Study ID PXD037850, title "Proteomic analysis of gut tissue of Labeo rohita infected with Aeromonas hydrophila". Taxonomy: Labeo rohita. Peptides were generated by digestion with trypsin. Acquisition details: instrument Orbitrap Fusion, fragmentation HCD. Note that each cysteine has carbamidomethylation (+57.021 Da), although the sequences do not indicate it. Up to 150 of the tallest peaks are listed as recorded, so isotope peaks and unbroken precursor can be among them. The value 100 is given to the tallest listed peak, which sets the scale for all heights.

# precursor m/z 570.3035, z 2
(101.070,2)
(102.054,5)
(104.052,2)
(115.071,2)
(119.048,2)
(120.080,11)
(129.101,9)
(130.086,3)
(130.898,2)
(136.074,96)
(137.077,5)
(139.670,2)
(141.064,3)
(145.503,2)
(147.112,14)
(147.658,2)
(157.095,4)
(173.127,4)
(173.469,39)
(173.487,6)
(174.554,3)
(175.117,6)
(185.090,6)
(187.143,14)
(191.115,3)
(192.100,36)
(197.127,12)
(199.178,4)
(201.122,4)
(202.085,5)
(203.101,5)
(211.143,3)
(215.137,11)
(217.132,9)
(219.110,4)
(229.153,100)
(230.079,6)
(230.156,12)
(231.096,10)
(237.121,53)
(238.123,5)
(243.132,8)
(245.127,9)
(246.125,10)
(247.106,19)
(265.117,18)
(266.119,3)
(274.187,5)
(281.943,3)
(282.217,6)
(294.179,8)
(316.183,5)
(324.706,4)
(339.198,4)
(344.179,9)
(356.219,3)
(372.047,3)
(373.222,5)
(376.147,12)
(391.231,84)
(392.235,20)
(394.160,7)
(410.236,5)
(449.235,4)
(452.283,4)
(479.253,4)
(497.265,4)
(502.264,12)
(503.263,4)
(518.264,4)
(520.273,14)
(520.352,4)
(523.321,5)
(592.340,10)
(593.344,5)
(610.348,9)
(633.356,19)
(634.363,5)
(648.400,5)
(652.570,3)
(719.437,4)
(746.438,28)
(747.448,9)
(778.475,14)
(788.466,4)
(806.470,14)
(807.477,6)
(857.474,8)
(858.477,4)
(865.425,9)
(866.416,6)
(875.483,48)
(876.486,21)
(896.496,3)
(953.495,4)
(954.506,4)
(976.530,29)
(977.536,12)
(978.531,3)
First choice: YTELLEPFK
Probability: 0.99
Intensity explained: 59% | Bonds covered: 8 of 8 | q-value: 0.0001 | Neutral mass: 1138.592 Da | Order not fixed by the main ion series: none
Ions assigned: 147.112 is y1, 294.179 is y2, 391.231 is y3, 520.273 is y4, 633.356 is y5, 746.438 is y6, 875.483 is y7, 976.530 is y8, 265.117 is b2, 394.160 is b3, 129.101 is y1-H2O, 130.086 is y1-NH3, 373.222 is y3-H2O, 502.264 is y4-H2O, 857.474 is y7-H2O, 247.106 is b2-H2O, 376.147 is b3-H2O, 237.121 is a2, 203.101 is internal TE-CO, 215.137 is internal EL-CO, 217.132 is internal PF-CO, 231.096 is internal TE, 243.132 is internal EL, 245.127 is internal PF, 344.179 is internal TEL, 356.219 is internal ELL, 102.054 is immonium E, 120.080 is immonium F, 136.074 is immonium Y, 137.077 is immonium Y 13C, 238.123 is a2 13C, 266.119 is b2 13C, 392.235 is y3 13C, 503.263 is y4-H2O 13C, 634.363 is y5 13C, 747.448 is y6 13C, 858.477 is y7-H2O 13C, 876.486 is y7 13C, 977.536 is y8 13C, 978.531 is y8 13C2